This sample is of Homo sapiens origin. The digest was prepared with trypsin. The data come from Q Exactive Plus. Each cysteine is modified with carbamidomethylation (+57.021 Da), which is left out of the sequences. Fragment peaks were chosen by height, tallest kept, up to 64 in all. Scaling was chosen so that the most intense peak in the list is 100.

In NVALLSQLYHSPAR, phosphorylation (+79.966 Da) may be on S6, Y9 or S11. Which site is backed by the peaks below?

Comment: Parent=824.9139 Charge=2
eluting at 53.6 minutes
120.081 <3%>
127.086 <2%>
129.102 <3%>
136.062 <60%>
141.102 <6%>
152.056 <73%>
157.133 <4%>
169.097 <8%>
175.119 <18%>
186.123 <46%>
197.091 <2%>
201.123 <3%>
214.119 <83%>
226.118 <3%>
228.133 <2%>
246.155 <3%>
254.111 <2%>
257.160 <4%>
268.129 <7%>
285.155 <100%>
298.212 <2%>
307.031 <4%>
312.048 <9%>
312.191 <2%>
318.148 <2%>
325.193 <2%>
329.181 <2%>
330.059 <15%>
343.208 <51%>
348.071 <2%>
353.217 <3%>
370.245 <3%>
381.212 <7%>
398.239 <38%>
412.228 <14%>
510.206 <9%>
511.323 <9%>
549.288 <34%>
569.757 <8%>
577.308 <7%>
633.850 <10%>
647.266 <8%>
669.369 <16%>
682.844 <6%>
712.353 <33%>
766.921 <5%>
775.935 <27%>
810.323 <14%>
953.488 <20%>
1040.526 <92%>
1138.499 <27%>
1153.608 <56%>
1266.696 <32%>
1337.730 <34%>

The peptide is NVALLSQLYHS[Phospho]PAR, with the modification on S11. Placement on S11 fits y4 at 510.206 and y5 at 647.266; placement on Y9 does not. On the basis of y4 at 510.206, y5 at 647.266 and y6 at 810.323, the site that fits is S11, not S6.

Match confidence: 0.99
Ion assignments:
175.119,y1 +R
246.155,y2 +A
343.208,y3 +P
510.206,y4 +S[Phospho]
647.266,y5 +H
810.323,y6 +Y
1138.499,y9 +SQL
569.757,y9²⁺
682.844,y11²⁺ +LL
214.119,b2 +NV
285.155,b3 +A
398.239,b4 +L
511.323,b5 +L
412.228,y4-H3PO4
549.288,y5-H3PO4
712.353,y6-H3PO4
953.488,y8-H3PO4
1040.526,y9-H3PO4
1153.608,y10-H3PO4
577.308,y10-H3PO4²⁺
1266.696,y11-H3PO4
633.850,y11-H3PO4²⁺
1337.730,y12-H3PO4
669.369,y12-H3PO4²⁺
197.091,b2-NH3
268.129,b3-NH3
381.212,b4-NH3
186.123,a2
257.160,a3
370.245,a4
141.102,int(PA-CO)
169.097,int(PA)
201.123,int(LS)
298.212,int(ALL)
329.181,int(LSQ)